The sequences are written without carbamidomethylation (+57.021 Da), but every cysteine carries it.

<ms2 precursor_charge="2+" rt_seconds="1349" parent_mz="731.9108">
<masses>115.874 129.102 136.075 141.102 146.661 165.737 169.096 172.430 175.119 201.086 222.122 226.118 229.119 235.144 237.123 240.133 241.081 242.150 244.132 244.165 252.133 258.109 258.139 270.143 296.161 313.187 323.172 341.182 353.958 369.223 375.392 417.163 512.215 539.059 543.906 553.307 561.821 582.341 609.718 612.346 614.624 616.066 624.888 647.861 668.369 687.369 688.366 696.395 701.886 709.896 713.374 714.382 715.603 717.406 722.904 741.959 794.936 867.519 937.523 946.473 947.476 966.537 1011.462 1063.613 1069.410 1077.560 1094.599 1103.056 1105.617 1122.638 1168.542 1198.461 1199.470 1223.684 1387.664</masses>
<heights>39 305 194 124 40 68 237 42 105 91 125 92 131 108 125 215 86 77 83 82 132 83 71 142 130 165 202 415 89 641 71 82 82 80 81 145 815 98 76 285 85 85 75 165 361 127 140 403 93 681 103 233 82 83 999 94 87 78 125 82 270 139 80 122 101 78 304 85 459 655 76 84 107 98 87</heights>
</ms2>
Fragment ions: 141.102 a2, 169.096 b2, 175.119 y1, 222.122 b3-H2O, 240.133 b3, 252.133 internal-PAT-H2O, 270.143 internal-PAT, 313.187 a4, 323.172 b4-H2O, 341.182 b4, 369.223 y3, 553.307 y11-NH3^2, 561.821 y11^2, 582.341 y5, 612.346 y12^2, 647.861 y13^2, 696.395 y14^2, 722.904 prec-H2O^2, 867.519 y8, 937.523 y9-NH3, 1077.560 b12-NH3, 1094.599 b12, 1105.617 y11-NH3, 1122.638 y11, 1223.684 y12
Interpretation: APATPASATLGRPPR
Certainty: very high
Other possibilities: none close
Modified residues: none
Theoretical neutral mass: 1461.8052 Da
Mass error: +1.3 ppm
Intensity explained: 55%
Backbone bonds with an ion: 8 of 14

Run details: Sample conditions: run type: standard. The fragments were produced by HCD. Source: synthetic peptides.